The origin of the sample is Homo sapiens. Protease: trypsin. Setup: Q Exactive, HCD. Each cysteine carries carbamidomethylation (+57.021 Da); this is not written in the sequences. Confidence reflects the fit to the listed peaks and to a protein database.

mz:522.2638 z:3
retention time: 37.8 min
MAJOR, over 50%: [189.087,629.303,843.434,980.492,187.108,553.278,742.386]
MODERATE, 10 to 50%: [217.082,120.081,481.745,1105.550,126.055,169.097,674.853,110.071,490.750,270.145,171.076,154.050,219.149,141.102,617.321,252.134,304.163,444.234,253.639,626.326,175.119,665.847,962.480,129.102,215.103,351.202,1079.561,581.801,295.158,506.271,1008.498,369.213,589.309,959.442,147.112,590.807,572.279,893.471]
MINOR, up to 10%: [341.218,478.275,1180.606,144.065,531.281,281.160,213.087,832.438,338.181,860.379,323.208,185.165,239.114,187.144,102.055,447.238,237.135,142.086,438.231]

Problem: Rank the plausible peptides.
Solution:
- SEPATVHTIGSYFR: almost certain, 99%

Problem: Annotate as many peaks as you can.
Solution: {"imm E": 102.055, "imm H": 110.071, "imm F": 120.081, "internal-PA-CO": 141.102, "internal-PA": 169.097, "y1+": 175.119, "a2+": 189.087, "b2+": 217.082, "internal-VH": 237.135, "internal-HT": 239.114, "internal-PAT-H2O": 252.134, "internal-PAT": 270.145, "internal-TVH": 338.181, "internal-PATV": 369.213, "y8-H2O++": 481.745, "y8++": 490.750, "internal-PATVH": 506.271, "y9-H2O++": 531.281, "y4+": 572.279, "y10-H2O++": 581.801, "y10++": 590.807, "y11-H2O++": 617.321, "y11++": 626.326, "y5+": 629.303, "y12-H2O++": 665.847, "y12++": 674.853, "y6+": 742.386, "y7+": 843.434, "y8-H2O+": 962.480, "y8+": 980.492, "y9+": 1079.561, "y10+": 1180.606}